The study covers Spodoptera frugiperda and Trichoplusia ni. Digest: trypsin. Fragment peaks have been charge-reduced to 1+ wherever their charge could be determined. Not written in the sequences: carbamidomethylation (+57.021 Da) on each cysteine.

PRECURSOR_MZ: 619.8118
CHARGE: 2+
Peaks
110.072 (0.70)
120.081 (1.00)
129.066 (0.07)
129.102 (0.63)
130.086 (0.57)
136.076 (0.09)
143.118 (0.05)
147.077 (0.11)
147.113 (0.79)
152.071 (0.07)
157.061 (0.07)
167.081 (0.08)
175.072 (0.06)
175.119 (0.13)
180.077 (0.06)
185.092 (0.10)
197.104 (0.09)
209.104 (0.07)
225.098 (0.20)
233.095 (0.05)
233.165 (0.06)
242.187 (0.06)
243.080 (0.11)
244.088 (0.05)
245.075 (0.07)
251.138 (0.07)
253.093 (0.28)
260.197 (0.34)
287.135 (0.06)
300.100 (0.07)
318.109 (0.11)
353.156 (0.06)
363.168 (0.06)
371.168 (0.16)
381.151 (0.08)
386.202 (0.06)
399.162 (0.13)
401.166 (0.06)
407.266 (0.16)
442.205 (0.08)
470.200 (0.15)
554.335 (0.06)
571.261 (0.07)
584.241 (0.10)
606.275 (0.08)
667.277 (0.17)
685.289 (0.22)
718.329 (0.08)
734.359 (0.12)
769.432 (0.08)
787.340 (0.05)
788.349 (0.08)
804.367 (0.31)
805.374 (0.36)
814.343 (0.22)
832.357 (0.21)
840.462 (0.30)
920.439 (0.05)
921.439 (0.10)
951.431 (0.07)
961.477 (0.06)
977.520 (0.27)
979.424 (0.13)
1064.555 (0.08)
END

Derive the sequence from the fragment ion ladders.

Neutral mass 1237.609 Da (precursor m/z 619.8118, 2+).

y ladder as read from the C-terminus, with water plus a proton (19.018) as the base:
y1 147.113: +128.095 = K
y2 260.197: +113.084 = L/I
y3 407.266: +147.069 = F
y4 554.335: +147.069 = F
y6 769.432: +215.097 = a gap that may be N + T, or Q + S (this step gives no order)
y7 840.462: +71.030 = A
y8 977.520: +137.058 = H
y9 1064.555: +87.035 = S
Subtract the last y ion from the whole peptide (MH+): 174.06 = a gap consistent with S + S

b series, N-terminal end first, starting from the mass of a proton (1.007):
b2 175.072: +174.065 = a gap consistent with S + S
b4 399.162: +224.090 = a gap that may be H + S (this step gives no order)
b5 470.200: +71.038 = A
b6 584.241: +114.041 = N
b7 685.289: +101.048 = T
b8 832.357: +147.068 = F
b9 979.424: +147.067 = F
The last b ion falls 241.18 short of MH+ minus water, which corresponds to a gap that may be K + L/I (this step gives no order)

What the steps support is [174.065]SHANTFFLK; they leave the rest open. Mass does not tell L from I, so L stands for either.

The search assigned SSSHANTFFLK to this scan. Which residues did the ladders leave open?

SS weighs 174.064, for the gap of 174.065.
Total: 1237.609 Da calculated, 1237.609 Da from the precursor.

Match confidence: 0.99
Identified fragments: y1 +K at 147.11, y2 +L at 260.20, y3 +F at 407.27, y4 +F at 554.34, y6 +NT at 769.43, y7 +A at 840.46, y8 +H at 977.52, y9 +S at 1064.56, b2 +SS at 175.07, b4 +SH at 399.16, b5 +A at 470.20, b6 +N at 584.24, b7 +T at 685.29, b8 +F at 832.36, b9 +F at 979.42, y1-18 at 129.10, y1-17 at 130.09, y2-18 at 242.19, b2-18 at 157.06, b4-18 at 381.15, b7-18 at 667.28, b8-18 at 814.34, a2 at 147.08, a4 at 371.17, a5 at 442.21, a8 at 804.37, a9 at 951.43, internal SH-28 at 197.10, internal HA at 209.10, internal SH at 225.10, internal ANT at 287.14, internal NTF at 363.17, Imm-H at 110.07, Imm-F at 120.08